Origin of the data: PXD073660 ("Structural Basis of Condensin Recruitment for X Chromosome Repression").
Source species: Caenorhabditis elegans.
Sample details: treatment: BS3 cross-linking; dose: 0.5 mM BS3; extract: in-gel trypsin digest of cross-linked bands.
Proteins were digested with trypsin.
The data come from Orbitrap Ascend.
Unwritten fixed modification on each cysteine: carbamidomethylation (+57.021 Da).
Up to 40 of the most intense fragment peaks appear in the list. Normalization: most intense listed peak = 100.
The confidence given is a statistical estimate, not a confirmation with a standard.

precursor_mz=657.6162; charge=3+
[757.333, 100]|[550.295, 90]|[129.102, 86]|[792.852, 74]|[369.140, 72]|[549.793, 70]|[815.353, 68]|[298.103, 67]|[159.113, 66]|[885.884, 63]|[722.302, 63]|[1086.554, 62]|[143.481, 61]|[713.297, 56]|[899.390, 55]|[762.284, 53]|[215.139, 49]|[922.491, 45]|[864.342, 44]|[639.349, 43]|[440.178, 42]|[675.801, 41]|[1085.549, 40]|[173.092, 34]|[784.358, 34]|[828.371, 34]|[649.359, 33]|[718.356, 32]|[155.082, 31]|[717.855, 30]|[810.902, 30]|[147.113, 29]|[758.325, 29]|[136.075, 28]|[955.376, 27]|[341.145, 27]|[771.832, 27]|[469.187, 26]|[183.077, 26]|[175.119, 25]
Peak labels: y1-H2O at 129.102, imm(Y) at 136.075, y1 at 147.113, a2 at 173.092, b2-H2O at 183.077, b3-H2O at 298.103, b4-H2O at 369.140, b5-H2O at 440.178, y11++ at 675.801, y12++ at 757.333, y6 at 784.358, y13++ at 792.852, y14++ at 828.371, y15++ at 885.884
Best hit: EADAAYQTTVDNYNM[Oxidation]VK with a sodium ion in place of a proton (+21.982 Da) (unlocalised) - 0.40